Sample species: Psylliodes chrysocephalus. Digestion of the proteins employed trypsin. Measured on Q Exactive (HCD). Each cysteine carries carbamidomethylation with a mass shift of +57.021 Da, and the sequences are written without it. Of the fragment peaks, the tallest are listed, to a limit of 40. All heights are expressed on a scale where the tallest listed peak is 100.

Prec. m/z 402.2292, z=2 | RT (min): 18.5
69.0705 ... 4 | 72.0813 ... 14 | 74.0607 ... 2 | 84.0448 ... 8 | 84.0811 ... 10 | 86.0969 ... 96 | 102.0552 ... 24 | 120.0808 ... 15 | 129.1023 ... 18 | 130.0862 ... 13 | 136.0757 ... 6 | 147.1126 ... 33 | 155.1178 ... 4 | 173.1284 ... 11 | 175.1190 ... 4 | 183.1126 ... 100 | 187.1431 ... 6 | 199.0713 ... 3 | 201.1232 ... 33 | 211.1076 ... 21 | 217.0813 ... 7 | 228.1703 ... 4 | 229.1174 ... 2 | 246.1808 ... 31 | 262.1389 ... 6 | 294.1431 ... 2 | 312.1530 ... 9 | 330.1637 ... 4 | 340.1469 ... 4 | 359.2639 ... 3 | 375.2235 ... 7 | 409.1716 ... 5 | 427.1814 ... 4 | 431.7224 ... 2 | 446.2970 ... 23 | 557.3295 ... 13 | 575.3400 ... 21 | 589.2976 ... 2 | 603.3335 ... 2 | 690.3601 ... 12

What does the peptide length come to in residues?
Residues: 7.

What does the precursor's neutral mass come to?
That works out to 802.444 Da: (m/z − 1.00728) × 2.

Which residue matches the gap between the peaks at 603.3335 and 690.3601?
The interval measures 87.0266 and matches serine (S), residue mass 87.0320.

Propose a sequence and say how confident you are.
1. ISEVLDK, very likely
2. EVESIVK, long shot
The fragments do not clearly separate these candidates.

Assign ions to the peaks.
147.11: y1; 262.14: y2; 375.22: y3; 603.33: y5; 690.36: y6; 201.12: b2; 330.16: b3; 129.10: y1-18; 130.09: y1-17; 183.11: b2-18; 312.15: b3-18; 173.13: a2; 199.07: internal-SE-18; 211.11: internal-EV-18; 217.08: internal-SE; 229.12: internal-EV; 72.08: imm(V); 84.04: imm(E-18); 84.08: imm(K-17); 86.10: imm(L/I); 102.06: imm(E)

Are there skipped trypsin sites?
None were missed.

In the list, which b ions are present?
b2 and b3.

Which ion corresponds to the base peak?
The ion observed at m/z 183.1126 is b2-18. It represents the first 2 residues (IS), charge 1+ after loss of water.